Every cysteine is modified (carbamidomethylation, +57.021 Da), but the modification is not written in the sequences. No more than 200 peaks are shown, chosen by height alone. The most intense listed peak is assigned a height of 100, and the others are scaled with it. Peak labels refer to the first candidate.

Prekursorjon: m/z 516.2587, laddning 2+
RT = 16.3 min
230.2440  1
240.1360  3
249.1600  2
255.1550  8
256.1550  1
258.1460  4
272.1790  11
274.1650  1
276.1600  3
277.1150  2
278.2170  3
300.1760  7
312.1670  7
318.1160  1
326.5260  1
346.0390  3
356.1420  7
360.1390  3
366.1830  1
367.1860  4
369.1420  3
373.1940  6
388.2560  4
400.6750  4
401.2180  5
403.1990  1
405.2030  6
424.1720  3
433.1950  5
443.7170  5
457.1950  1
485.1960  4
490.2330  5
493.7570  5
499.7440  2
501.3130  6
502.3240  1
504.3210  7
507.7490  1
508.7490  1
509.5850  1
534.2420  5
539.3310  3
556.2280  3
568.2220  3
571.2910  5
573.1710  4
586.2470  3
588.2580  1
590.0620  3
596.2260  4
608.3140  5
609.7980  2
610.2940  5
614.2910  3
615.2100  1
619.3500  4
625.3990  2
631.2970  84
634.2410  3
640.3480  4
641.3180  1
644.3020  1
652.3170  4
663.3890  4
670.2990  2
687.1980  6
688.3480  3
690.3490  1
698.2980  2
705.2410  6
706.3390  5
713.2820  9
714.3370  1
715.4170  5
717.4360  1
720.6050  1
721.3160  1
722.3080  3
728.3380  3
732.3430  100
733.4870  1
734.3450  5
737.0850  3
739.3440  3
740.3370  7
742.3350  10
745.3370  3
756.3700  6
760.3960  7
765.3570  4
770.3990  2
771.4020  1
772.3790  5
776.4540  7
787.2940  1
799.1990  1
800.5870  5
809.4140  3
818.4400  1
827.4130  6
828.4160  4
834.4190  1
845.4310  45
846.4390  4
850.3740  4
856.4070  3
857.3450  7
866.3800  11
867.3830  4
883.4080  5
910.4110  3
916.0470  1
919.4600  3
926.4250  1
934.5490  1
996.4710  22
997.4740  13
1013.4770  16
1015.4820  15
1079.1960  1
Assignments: 258.1460 = y2-H2O | 272.1790 = a2 | 276.1600 = y2 | 300.1760 = b2 | 401.2180 = b3 | 405.2030 = y3 | 457.1950 = int(TPEE) | 507.7490 = precursor-NH3 2+ | 534.2420 = y4 | 631.2970 = y5 | 714.3370 = y6-H2O | 732.3430 = y6 | 756.3700 = b6 | 827.4130 = y7-H2O | 828.4160 = y7-H2O isotope | 845.4310 = y7 | 846.4390 = y7 isotope
Sequences that fit:
1) WLTPEEEK [0.99]
Modifications: none
Molecular formula: C47H70N10O16
Calculated monoisotopic mass: 1030.4971 Da
Precursor mass error: +5.5 ppm
Matched intensity: 42%
Bonds covered: 6 of 7

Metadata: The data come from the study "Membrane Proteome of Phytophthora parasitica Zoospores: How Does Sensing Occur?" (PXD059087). The specimen is from Phytophthora nicotianae. Sample details: material: zoospore flagella membrane fraction; time: zoospore stage; medium: V8 liquid medium, then 2% water agar for 7 days, zoospores released in water; extract: membrane-enriched (Mem-PER), SDS-PAGE gel band in-gel tryptic digest. The enzyme used for digestion was trypsin. The mass spectrometer was timsTOF Pro.